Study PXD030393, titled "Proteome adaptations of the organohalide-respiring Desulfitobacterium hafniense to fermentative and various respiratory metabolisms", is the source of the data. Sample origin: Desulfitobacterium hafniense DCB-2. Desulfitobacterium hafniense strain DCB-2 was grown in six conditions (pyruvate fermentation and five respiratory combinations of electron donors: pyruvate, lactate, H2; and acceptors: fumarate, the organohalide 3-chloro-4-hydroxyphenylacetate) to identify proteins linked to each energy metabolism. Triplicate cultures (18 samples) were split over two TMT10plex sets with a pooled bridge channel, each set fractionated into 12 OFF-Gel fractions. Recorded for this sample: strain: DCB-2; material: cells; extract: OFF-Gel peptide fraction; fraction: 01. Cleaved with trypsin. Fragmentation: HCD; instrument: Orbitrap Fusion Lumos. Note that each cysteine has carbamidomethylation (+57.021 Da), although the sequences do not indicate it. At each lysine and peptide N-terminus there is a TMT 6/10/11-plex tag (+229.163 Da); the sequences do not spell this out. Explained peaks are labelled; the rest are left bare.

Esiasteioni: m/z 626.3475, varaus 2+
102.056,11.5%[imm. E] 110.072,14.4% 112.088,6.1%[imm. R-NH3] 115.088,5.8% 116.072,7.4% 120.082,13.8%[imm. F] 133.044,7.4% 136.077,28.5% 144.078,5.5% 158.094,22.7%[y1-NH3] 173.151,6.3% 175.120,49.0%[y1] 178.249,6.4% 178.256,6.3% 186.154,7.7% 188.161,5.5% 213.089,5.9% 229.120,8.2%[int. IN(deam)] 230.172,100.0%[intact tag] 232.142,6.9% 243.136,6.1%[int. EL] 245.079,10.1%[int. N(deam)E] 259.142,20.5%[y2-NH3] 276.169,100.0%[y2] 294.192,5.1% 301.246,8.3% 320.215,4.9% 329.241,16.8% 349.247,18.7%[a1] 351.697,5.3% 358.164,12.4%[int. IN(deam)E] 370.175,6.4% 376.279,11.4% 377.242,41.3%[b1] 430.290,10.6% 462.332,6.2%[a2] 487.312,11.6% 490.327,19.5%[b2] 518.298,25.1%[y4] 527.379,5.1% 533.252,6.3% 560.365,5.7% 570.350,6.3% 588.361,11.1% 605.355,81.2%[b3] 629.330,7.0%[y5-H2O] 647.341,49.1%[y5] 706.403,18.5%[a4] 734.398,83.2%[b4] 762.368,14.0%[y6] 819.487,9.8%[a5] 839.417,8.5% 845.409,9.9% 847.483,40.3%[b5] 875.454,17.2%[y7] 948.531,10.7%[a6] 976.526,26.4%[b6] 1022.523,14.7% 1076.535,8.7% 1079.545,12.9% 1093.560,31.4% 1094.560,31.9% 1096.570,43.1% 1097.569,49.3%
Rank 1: FIN(deam)ELETR
Probability correct: 99%
Molecular formula: C53[13C]4H91N12[15N]O18
Calculated monoisotopic mass: 1250.6710 Da
Bonds covered: 7 of 7
Protein: Urocanate reductase (Dhaf_4309, B8FUP4)
Position in protein: 311-318
Species: Desulfitobacterium hafniense
Order not fixed by the main ion series: none